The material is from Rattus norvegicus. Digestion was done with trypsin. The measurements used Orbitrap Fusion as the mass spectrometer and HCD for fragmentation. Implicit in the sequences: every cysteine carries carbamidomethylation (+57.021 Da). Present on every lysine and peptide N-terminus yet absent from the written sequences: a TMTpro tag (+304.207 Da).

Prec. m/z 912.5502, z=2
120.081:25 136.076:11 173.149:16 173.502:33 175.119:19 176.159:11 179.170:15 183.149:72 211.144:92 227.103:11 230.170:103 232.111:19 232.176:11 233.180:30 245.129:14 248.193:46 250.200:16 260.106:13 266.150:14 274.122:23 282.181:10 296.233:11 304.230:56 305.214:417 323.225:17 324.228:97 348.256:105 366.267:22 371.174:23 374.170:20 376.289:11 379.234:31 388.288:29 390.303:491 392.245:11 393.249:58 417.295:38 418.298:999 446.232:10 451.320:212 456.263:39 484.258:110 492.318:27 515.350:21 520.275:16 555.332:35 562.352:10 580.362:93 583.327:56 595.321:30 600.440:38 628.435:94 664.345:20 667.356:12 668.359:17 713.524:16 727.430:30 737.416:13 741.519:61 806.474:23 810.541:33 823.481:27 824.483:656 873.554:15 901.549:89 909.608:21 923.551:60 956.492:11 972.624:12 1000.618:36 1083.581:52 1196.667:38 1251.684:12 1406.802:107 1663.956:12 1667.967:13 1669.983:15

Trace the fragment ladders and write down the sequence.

The precursor sits at m/z 912.5502 with charge 2+, so the neutral mass is 1823.086 Da.

The y-ion series, read from the C-terminus, with a start of 19.018 (water plus a proton):
y1 451.320: +432.302 = K(+304.21)
y2 580.362: +129.042 = E
y3 727.430: +147.068 = F
y4 824.483: +97.053 = P
y5 923.551: +99.068 = V
y6 1083.581: +160.030 = C(+57.02)
y7 1196.667: +113.086 = L/I
y9 1406.802: +210.135 = possibly L/I + P (order not shown)
The gap from the last y ion to the whole peptide (MH+) is 417.29, which corresponds to L/I with the terminal +304.21

Reading the b ions from the N-terminus, with a proton (1.007) as the start:
b1 418.298: +417.291 = L/I with the terminal +304.21
b2 515.350: +97.052 = P
b3 628.435: +113.085 = L/I
b4 741.519: +113.084 = L/I
b5 901.549: +160.030 = C(+57.02)
b6 1000.618: +99.069 = V

The spectrum matches IPLLCVPFEK, whose calculated mass is 1823.088 Da. Note that the steps do not separate L from I.

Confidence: near certain
Labelled peaks: 451.320: y(1), 580.362: y(2), 727.430: y(3), 824.483: y(4), 923.551: y(5), 1083.581: y(6), 1196.667: y(7), 1406.802: y(9), 418.298: b(1), 515.350: b(2), 628.435: b(3), 741.519: b(4), 901.549: b(5), 1000.618: b(6), 562.352: y(2)-H2O, 806.474: y(4)-H2O, 390.303: a(1), 600.440: a(3), 713.524: a(4), 873.554: a(5), 972.624: a(6), 183.149: PL-CO internal, 211.144: PL internal, 232.111: CV-CO internal, 245.129: PF internal, 260.106: CV internal, 274.122: LC internal, 324.228: PLL internal, 374.170: PFE internal, 484.258: PLLC internal, 583.327: PLLCV internal, 120.081: imm. F, 305.214: intact tag